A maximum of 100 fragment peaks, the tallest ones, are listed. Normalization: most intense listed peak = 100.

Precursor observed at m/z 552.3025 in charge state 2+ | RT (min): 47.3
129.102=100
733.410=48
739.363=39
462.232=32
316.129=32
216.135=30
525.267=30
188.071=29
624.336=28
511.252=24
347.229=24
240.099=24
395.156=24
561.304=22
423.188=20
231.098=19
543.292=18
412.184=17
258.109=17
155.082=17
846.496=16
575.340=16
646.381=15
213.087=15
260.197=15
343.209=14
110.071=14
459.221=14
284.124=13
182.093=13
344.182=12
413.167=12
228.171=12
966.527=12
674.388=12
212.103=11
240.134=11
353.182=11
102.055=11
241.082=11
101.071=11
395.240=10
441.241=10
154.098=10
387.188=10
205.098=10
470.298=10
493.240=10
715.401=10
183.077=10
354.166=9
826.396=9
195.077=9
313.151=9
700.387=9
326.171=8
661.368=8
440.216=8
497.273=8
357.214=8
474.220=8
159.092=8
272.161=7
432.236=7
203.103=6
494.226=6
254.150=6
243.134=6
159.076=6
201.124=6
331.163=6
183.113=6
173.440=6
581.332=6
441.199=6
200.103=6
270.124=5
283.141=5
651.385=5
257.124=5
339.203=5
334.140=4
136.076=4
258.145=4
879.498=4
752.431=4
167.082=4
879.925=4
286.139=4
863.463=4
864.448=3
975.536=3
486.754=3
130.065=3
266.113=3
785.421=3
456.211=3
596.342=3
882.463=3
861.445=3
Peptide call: QEISALDSKI [confident, 99%]
PTMs: none
Backbone bonds with an ion: 8 of 9
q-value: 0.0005
Source protein: SWI/SNF-related matrix-associated actin-dependent regulator of chromatin subfamily D member 3 (SMARCD3, Q6STE5)
Position in protein: 383-392
Measured neutral mass: 1102.590 Da
Order not fixed by the main ion series: L6-D7
Matched peaks: a1 101.071, E immonium 102.055, b2-H2O 240.099, b2-NH3 241.082, internal ISA-H2O 254.150, b2 258.109, y2 260.197, internal ISA 272.161, internal DSK-H2O 313.151, internal DSK 331.163, y3 347.229, b3-H2O 353.182, b3-NH3 354.166, internal SALD 387.188, b4-H2O 440.216, b4-NH3 441.199, b9++ 486.754, b5-H2O 511.252, p-H2O++ 543.292, y5 575.340, b6-H2O 624.336, y6 646.381, y7-H2O 715.401, y7 733.410, b7-H2O 739.363, b8-H2O 826.396, y8 846.496, y9 975.536

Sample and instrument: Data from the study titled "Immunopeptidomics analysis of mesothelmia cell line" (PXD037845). Species: Homo sapiens. Which protease was used? None; the peptides were measured undigested. Data acquired on Orbitrap Fusion.